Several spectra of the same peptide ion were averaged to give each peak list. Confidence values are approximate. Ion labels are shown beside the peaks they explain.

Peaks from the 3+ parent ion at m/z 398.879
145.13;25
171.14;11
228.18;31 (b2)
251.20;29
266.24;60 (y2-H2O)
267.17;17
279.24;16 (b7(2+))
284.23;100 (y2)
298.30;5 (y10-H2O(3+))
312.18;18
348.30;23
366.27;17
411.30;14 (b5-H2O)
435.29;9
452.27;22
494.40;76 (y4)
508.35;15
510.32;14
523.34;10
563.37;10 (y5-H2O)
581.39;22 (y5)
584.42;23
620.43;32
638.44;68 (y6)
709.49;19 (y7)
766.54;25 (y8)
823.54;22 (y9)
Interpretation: NLGSGGAGSPIHK
ID confidence: 0.99
Modified residues: none | Elemental formula: C50H83N17O17 | Calculated monoisotopic mass: 1193.6153 Da

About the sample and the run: The sample derives from Zea mays. The peptide ions were fragmented by HCD. Low-resolution MS/MS; allow 0.5 m/z on fragment masses.